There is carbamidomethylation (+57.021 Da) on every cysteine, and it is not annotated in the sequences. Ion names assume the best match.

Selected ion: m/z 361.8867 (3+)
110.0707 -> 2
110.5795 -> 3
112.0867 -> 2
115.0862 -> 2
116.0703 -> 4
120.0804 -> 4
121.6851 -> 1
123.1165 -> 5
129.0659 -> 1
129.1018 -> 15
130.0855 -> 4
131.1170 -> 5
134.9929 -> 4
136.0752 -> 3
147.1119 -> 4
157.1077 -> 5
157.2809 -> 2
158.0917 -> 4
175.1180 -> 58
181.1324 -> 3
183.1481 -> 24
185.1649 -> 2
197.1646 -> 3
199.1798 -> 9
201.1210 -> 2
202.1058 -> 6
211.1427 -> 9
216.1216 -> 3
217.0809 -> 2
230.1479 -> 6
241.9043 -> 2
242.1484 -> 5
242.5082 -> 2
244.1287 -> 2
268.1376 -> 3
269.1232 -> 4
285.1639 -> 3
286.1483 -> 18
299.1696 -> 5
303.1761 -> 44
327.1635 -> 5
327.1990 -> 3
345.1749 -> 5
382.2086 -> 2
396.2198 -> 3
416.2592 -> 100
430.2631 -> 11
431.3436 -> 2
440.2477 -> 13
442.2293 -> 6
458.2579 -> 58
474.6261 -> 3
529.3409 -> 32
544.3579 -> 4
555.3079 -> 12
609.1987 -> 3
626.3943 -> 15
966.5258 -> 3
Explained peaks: y1+ = 175.1180 | y2+ = 303.1761 | y3+ = 416.2592 | y4+ = 529.3409 | y5+ = 626.3943 | b2+ = 230.1479 | b3+ = 345.1749 | b4+ = 458.2579 | b5+ = 555.3079 | y1-H2O+ = 157.1077 | y1-NH3+ = 158.0917 | y2-H2O+ = 285.1639 | y2-NH3+ = 286.1483 | b3-H2O+ = 327.1635 | b4-H2O+ = 440.2477 | a4+ = 430.2631 | int. IP-CO = 183.1481 | int. IP = 211.1427 | int. TD = 217.0809 | int. LQ = 242.1484 | R-NH3 immonium = 112.0867
Best hit: KTDIPLLQR, confident, 99%
Precursor mass error: -6.0 ppm
Intensity explained: 77%
Cleavages seen: 7 of 8
Source protein: Ras association domain-containing protein 6 (RASSF6, Q6ZTQ3)
Residues: 279-287
Protein's organism: Homo sapiens
Precursor neutral mass: 1082.638 Da
Order not shown by the fragments: K1-T2

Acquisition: Species sampled: Homo sapiens. The proteins underwent trypsin digestion. Fragmentation = HCD.